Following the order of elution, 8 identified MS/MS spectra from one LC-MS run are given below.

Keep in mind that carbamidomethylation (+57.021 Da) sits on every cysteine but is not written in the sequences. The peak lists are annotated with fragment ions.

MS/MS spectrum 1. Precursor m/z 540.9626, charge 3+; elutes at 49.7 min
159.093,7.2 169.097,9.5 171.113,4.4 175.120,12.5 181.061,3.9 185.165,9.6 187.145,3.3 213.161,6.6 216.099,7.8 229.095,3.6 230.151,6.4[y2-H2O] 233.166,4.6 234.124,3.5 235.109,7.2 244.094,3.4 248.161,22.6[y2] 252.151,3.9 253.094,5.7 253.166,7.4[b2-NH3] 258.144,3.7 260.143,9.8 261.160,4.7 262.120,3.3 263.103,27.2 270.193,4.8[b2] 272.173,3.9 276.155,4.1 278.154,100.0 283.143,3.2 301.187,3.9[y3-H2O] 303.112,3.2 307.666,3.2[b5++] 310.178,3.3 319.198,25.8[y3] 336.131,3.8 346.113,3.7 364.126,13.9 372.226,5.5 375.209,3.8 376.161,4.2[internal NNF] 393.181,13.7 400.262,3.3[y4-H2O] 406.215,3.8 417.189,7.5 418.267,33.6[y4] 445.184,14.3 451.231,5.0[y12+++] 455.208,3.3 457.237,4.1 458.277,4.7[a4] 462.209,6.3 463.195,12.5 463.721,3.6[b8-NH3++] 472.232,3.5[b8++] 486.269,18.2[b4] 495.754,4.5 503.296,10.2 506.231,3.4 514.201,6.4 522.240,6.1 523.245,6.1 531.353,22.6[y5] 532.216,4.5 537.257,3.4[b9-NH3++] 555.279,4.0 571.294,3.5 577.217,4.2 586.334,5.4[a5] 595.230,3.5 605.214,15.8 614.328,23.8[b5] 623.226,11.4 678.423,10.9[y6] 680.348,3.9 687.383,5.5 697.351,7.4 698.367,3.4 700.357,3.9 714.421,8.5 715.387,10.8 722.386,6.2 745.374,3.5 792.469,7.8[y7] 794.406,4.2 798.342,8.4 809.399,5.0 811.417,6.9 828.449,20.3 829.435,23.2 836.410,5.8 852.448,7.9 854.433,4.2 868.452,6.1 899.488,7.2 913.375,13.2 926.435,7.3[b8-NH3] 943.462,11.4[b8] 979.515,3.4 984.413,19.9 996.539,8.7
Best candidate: IRSEQTNNFIVATK - 0.99

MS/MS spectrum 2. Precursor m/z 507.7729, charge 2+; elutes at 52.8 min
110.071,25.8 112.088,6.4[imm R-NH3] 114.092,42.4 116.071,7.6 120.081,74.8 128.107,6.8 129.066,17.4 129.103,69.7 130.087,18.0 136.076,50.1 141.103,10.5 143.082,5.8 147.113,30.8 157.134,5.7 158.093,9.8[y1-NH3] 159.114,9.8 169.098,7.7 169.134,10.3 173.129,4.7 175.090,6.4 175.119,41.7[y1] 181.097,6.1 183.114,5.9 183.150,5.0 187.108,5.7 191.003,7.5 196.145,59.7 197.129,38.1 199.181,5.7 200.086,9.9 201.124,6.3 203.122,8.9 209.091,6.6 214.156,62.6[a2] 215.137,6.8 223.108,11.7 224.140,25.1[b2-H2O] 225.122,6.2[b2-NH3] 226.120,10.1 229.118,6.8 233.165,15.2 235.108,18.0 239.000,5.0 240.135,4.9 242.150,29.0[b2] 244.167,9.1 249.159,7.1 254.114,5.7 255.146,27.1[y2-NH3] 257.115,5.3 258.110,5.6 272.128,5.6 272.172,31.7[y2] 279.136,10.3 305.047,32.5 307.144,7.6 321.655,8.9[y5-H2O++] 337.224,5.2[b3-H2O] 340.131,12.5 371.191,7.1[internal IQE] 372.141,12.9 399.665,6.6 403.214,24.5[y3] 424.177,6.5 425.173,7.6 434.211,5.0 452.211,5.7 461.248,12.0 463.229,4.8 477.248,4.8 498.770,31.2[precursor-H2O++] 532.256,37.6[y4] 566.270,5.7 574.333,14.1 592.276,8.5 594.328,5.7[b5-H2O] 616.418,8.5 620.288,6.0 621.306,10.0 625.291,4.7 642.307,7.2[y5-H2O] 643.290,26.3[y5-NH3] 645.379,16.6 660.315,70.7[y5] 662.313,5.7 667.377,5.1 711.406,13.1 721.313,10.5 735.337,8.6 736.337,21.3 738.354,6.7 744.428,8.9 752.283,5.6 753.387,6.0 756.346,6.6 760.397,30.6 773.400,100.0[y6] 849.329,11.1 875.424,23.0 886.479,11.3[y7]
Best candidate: QIIQEMPR - 0.99

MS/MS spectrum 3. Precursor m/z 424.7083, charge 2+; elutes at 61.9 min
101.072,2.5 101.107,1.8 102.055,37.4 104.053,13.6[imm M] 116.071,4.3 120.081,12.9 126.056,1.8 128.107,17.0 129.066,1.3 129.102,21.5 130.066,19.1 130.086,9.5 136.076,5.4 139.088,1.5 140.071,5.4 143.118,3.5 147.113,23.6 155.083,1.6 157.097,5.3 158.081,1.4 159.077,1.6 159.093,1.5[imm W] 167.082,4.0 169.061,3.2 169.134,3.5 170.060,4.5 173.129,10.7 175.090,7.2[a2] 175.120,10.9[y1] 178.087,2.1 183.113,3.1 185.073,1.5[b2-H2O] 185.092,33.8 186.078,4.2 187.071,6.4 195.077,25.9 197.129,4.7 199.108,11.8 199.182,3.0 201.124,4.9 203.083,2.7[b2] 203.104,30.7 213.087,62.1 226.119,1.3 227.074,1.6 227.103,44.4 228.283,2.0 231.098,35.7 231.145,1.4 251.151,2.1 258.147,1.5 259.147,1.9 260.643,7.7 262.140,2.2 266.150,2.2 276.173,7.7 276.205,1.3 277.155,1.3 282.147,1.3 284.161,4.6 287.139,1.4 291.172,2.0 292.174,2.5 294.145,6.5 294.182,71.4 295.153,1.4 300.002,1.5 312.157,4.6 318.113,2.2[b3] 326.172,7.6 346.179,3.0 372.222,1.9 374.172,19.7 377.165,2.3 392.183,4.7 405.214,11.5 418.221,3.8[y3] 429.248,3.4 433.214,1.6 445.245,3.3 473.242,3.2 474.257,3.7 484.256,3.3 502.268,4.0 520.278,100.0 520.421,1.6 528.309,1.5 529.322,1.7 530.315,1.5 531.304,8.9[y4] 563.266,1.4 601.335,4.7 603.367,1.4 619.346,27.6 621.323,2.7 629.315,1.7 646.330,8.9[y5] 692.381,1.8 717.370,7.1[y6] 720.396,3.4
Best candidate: MADLGWR - 0.90

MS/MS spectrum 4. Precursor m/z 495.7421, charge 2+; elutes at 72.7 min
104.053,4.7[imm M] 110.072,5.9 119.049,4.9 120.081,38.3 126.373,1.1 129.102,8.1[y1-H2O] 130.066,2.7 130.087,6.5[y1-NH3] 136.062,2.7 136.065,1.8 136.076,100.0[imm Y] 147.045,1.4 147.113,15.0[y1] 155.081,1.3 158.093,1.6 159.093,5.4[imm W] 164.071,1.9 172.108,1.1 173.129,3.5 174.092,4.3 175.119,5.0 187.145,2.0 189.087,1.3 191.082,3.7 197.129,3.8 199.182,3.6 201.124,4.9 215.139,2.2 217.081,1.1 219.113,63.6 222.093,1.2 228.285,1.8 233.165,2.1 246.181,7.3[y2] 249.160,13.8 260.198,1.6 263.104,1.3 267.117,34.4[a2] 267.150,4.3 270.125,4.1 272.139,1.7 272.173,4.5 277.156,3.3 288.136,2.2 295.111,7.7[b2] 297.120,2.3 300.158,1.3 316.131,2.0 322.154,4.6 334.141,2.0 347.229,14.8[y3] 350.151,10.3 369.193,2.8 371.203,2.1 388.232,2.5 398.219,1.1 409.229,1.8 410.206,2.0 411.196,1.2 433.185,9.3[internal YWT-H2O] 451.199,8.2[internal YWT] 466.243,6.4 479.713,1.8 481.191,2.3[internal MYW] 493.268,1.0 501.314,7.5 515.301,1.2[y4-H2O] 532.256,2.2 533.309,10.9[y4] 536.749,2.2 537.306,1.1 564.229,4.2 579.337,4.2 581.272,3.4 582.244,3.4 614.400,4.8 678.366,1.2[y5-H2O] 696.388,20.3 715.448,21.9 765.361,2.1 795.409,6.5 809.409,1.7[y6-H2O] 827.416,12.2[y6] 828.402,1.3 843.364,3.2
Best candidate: YMYWTVK - 0.99
Probable co-eluting peptide: YITIIVNR, charge 2, m/z 496.30; its peaks: 175.12 y1 | 277.16 b2 | 388.23 y3 | 501.31 y4 | 614.40 y5 | 715.45 y6

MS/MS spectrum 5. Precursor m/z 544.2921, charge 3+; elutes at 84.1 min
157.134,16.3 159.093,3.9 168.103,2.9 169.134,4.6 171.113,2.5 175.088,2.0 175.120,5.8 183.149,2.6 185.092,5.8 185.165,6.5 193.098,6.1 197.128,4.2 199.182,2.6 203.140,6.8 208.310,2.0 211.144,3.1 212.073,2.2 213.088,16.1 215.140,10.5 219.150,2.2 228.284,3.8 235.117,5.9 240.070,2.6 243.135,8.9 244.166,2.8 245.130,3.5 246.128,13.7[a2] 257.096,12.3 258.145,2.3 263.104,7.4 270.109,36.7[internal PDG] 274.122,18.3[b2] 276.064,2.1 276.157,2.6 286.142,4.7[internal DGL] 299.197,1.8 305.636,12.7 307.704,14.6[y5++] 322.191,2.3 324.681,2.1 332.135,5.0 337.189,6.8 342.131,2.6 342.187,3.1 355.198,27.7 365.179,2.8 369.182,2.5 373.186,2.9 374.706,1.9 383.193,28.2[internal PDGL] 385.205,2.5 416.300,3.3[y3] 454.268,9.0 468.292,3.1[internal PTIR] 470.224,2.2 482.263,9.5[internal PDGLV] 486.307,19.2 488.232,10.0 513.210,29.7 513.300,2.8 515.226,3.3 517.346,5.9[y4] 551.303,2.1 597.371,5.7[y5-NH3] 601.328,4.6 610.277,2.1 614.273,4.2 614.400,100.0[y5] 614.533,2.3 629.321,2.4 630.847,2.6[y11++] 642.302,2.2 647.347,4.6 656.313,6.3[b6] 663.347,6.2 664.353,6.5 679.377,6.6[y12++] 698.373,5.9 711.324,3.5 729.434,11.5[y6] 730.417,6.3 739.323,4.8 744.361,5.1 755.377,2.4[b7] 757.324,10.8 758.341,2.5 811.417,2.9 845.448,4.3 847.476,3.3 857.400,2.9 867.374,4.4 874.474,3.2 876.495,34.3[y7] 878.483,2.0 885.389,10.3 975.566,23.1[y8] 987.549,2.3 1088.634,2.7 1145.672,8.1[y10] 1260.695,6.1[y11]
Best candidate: LCPDGLVFDPTIRK - 0.99

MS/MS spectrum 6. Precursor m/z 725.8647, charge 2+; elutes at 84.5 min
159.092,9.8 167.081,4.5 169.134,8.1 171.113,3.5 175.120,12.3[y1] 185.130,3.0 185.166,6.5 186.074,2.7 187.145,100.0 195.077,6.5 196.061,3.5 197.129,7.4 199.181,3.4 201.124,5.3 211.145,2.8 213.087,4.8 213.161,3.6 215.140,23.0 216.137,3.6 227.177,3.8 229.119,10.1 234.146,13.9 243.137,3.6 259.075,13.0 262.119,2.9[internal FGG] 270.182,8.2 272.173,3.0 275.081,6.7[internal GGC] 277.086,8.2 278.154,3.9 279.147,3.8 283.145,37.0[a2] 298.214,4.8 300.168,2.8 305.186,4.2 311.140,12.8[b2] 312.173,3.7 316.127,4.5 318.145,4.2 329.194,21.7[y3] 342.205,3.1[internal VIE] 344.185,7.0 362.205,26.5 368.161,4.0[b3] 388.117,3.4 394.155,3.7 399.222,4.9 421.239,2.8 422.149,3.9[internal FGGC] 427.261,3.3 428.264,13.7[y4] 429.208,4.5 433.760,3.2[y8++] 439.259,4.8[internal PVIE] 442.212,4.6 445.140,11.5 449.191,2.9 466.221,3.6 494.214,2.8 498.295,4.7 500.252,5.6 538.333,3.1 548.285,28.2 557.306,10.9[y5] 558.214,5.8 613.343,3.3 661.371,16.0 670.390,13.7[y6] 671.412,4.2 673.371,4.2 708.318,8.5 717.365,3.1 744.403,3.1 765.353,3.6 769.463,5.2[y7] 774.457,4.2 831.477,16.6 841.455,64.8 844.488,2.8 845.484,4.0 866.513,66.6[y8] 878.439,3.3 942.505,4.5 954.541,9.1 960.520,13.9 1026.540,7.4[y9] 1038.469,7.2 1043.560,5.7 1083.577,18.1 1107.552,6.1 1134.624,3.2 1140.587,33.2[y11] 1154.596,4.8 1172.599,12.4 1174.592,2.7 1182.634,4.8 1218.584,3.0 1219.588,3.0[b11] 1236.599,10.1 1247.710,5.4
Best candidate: YFGGCPVIEVPGR - 0.99
Probable co-eluting peptide: TIEM[Oxidation]EGLLWGASK, charge 2, m/z 725.87; its peaks: 215.14 b2 | 234.15 y2 | 305.19 y3 | 344.19 b3 | 362.21 y4 | 548.29 y5 | 661.37 y6 | 774.46 y7 | 831.48 y8 | 960.52 y9 | 1107.55 y10 | 1236.60 y11

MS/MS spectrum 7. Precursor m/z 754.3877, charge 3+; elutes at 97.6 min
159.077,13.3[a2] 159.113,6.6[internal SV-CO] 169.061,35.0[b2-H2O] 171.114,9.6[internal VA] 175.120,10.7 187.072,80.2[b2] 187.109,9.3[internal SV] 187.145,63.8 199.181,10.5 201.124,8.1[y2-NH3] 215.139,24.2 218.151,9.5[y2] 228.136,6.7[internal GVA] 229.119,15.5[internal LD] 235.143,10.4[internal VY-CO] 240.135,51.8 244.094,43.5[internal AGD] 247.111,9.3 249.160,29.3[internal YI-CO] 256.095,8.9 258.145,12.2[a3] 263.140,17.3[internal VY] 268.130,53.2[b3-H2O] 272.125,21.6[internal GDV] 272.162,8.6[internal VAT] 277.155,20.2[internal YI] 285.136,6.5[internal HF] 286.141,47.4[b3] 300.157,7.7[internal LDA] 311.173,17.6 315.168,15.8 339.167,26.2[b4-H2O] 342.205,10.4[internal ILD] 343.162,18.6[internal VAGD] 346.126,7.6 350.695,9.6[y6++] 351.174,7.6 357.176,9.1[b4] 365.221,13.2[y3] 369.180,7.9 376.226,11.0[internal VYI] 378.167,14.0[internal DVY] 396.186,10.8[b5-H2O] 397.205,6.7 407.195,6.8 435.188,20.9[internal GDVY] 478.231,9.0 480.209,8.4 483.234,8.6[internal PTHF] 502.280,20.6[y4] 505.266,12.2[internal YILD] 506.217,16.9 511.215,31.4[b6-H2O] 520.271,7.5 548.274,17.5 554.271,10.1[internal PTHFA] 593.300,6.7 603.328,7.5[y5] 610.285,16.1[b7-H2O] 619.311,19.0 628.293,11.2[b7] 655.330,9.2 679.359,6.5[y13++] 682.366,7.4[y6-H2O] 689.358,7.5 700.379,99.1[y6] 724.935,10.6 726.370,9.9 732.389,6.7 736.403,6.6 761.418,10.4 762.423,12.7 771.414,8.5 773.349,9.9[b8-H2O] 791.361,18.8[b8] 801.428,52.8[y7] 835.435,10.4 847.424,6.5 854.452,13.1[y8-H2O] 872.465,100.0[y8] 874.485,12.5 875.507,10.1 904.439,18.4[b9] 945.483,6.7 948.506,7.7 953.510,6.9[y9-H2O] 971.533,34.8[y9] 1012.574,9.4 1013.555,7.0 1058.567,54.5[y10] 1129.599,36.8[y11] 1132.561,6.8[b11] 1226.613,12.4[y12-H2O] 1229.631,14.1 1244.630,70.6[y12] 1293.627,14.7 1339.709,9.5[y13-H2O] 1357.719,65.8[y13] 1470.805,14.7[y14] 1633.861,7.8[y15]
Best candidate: EGVAGDVYILDASVATPTHFAK - 0.99
Probable co-eluting peptide: TLTDELEIIEGM[Oxidation]K, charge 2, m/z 754.38; its peaks: 215.14 b2 | 351.17 y3 | 593.30 y5 | 948.51 y8 | 1293.63 y11

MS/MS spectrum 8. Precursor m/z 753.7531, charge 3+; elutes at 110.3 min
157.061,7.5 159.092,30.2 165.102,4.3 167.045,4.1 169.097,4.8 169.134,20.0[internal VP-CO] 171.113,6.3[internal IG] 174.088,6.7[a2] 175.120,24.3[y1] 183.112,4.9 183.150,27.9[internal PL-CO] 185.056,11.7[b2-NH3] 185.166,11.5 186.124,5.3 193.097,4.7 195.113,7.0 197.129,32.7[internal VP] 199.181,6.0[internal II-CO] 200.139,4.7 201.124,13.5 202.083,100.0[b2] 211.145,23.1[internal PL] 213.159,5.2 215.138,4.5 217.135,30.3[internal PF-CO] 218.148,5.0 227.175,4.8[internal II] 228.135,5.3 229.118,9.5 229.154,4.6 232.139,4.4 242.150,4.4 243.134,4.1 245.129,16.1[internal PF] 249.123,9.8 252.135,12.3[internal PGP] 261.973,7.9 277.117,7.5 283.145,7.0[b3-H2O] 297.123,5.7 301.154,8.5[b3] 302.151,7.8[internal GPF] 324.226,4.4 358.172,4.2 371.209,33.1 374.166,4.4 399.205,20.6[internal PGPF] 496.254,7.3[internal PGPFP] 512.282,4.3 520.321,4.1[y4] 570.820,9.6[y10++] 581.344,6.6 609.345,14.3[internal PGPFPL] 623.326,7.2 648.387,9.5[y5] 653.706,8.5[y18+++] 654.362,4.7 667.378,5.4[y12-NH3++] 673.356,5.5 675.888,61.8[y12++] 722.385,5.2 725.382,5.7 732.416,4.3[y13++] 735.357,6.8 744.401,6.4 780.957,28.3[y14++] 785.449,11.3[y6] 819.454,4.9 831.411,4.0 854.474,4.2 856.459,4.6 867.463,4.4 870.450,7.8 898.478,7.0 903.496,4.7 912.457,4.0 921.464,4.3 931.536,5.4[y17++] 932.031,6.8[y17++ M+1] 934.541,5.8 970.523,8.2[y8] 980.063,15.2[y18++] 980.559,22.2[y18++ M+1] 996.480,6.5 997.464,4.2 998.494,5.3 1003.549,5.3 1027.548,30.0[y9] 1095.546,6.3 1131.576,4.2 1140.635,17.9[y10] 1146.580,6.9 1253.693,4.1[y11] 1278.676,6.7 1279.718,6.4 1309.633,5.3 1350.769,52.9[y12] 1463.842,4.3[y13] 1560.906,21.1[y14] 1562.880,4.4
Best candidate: SNVPGPFPLPIIGNAHQFVVR - 0.99

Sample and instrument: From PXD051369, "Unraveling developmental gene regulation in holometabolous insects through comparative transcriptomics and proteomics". The sample was prepared from Bombyx mori. Developmental time course of the silkworm Bombyx mori covering egg, larval, pupal and adult stages, profiled by paired proteomics and 3' RNA-seq from the same whole-animal samples. Five pooled replicates per timepoint were measured by label-free single-shot proteomics to characterise stage-specific protein dynamics and compare them with transcripts and with Drosophila melanogaster. The sample: material: whole animal; time: pupa, day 3 post-pupation; stage: pupa. The proteins had been digested by trypsin. MS2 spectra: HCD, acquired on Orbitrap Exploris 480.